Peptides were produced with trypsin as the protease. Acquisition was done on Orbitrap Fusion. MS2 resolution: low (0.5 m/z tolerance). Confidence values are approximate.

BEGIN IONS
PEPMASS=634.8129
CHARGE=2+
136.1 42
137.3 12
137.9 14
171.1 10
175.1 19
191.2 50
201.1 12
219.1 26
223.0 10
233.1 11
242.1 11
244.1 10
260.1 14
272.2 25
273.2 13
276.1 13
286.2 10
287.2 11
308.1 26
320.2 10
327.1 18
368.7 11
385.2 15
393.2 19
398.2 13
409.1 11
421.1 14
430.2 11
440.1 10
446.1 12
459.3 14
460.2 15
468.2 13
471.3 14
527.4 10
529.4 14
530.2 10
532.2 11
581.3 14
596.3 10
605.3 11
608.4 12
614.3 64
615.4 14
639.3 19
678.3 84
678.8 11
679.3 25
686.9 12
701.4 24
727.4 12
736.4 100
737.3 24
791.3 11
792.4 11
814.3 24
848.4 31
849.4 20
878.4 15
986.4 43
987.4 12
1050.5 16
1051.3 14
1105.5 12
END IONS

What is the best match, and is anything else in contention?
FAGDSLPSSLM(ox)K
Certainty: high
Not ruled out: none

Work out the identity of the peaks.
581.3 y(5) | 678.3 y(6) | 791.3 y(7) | 878.4 y(8) | 1050.5 y(10) | 219.1 b(2) | 276.1 b(3) | 201.1 b(2)-18 | 460.2 b(5)-18 | 191.2 a(2) | 1051.3 y(10)+i

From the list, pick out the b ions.
b2 and b3.

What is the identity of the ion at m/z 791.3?
m/z 791.3 is assigned as y(7), that is, the last 7 residues (LPSSLMK), charge 1+.